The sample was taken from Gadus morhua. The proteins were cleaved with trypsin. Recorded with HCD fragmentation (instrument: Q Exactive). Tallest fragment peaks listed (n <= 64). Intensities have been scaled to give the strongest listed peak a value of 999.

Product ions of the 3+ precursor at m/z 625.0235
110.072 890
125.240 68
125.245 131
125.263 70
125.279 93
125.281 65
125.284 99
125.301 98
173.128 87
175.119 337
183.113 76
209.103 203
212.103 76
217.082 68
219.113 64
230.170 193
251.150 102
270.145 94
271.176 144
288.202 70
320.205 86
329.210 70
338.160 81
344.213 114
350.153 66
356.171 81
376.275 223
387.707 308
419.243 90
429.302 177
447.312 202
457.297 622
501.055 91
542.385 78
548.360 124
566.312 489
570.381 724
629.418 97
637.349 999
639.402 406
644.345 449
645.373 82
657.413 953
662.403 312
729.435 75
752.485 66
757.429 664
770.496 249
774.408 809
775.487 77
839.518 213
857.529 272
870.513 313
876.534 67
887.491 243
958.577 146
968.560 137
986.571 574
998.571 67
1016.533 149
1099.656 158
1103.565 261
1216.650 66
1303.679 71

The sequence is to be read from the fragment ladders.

A neutral mass of 1872.049 Da follows from the precursor at m/z 625.0235 with charge 3+.

Starting from water plus a proton (19.018), the y series reads from the C-terminus:
y1 175.119: +156.101 = R
y2 288.202: +113.083 = L/I
y3 419.243: +131.041 = M
y4 566.312: +147.069 = F
y5 637.349: +71.037 = A
y6 774.408: +137.059 = H
y7 887.491: +113.083 = L/I
y8 1016.533: +129.042 = E
y9 1103.565: +87.032 = S
y10 1216.650: +113.085 = L/I
y11 1303.679: +87.029 = S
From the last y ion to the whole peptide (MH+): 569.38 = an unresolved gap

b fragments, read from the N-terminus, starting with one proton (1.007):
b(n) 344.213: +343.206 = possibly N, or G + G, after taking off the terminal +229.16
b(n) 457.297: +113.084 = L/I
b(n) 570.381: +113.084 = L/I
b(n) 657.413: +87.032 = S
b(n) 770.496: +113.083 = L/I
b(n) 857.529: +87.033 = S
b(n) 986.571: +129.042 = E
b(n) 1099.656: +113.085 = L/I

Partial sequence: <gap 343.206>LLSLSELHAFMLR. L stands for leucine or isoleucine, which have the same mass.

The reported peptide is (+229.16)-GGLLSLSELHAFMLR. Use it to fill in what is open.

(+229.16)-GG weighs 343.206, for the gap of 343.206.
The peptide's calculated mass is 1872.049 Da.

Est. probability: 99%
Peak assignments:
mz,ion
110.07,Imm-H
175.12,y1
209.10,internal HA
217.08,internal SE
219.11,internal AF
230.17,tag ion
251.15,internal LH
271.18,y2-NH3
288.20,y2
344.21,b2
350.15,internal AFM
356.17,internal HAF
387.71,y6^2+
419.24,y3
429.30,a3
457.30,b3
542.39,a4
566.31,y4
570.38,b4
629.42,a5
637.35,y5
639.40,b5-H2O
645.37,b11-H2O^2+
657.41,b5
752.49,b6-H2O
770.50,b6
774.41,y6
839.52,b7-H2O
857.53,b7
887.49,y7
958.58,a8
968.56,b8-H2O
986.57,b8
1016.53,y8
1099.66,b9
1103.57,y9
1216.65,y10
1303.68,y11